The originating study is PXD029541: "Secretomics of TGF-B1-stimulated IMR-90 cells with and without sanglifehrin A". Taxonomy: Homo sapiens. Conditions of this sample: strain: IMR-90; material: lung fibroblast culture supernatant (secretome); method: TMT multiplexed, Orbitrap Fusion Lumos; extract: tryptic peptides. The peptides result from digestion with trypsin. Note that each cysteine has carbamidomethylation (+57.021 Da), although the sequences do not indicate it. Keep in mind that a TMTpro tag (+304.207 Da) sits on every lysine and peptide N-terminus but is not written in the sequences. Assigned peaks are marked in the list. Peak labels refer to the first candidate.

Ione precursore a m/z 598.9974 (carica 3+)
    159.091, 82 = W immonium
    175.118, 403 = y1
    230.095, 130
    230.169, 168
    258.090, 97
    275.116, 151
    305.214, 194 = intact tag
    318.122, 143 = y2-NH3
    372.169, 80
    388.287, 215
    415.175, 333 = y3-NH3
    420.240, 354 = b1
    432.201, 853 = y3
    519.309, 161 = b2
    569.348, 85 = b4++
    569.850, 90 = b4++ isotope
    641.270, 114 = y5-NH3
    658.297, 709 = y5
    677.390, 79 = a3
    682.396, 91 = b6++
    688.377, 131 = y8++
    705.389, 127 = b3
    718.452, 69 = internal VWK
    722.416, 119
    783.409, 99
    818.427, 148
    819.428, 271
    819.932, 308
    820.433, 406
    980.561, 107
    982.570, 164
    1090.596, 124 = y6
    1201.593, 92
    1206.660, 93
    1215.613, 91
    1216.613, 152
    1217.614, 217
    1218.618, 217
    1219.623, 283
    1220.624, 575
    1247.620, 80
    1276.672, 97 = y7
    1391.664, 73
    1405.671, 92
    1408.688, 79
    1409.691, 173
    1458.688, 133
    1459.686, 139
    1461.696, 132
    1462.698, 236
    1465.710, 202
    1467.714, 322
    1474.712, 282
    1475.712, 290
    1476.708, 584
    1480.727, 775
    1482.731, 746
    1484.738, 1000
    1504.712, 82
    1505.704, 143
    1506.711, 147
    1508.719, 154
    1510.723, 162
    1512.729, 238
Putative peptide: DVWKPEPCR [almost certain]
Formula: C68[13C]14H129N17[15N]4O21S
Calculated monoisotopic mass: 1793.9744 Da
Precursor mass error: -2.2 ppm
Neutral mass: 1793.970 Da